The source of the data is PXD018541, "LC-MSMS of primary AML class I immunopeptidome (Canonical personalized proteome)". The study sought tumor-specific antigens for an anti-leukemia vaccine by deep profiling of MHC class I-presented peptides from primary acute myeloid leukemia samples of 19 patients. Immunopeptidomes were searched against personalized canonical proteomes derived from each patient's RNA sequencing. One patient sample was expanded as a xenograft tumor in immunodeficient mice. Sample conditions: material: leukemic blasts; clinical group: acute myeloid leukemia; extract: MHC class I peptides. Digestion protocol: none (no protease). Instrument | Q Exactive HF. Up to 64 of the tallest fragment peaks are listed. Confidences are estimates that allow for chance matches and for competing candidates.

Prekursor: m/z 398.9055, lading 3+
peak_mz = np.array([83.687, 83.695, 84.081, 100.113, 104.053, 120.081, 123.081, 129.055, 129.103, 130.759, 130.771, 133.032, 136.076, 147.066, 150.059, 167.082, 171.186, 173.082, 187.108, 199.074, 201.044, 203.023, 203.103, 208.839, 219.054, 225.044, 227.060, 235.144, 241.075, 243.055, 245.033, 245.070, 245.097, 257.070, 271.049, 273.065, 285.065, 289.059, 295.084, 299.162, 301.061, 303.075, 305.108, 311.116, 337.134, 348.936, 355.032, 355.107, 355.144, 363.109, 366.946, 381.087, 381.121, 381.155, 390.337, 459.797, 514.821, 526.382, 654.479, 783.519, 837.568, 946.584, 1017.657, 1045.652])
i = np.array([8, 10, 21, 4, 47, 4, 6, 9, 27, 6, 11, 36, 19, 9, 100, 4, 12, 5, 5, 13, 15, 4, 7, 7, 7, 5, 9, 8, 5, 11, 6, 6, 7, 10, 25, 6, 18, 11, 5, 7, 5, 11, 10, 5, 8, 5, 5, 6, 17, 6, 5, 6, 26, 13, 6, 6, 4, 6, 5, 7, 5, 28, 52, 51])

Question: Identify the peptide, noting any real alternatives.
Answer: RLKKKEYVM
Est. probability: 0.99
Alternative assignments: nothing close

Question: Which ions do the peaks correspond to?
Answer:
m/z 84.081: immonium K-NH3
m/z 104.053: immonium M
m/z 136.076: immonium Y
m/z 150.059: y1
m/z 514.821: b8-NH3²⁺
m/z 526.382: b4
m/z 654.479: b5
m/z 783.519: b6
m/z 946.584: b7
m/z 1017.657: a8
m/z 1045.652: b8

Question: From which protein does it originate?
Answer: CREB/ATF bZIP transcription factor (CREBZF, Q9NS37), residues 222 to 230.

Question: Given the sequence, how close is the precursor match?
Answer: theoretical_mz=398.9058; error=-0.7 ppm.

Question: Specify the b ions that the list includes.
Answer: b4, b5, b6, b7 and b8.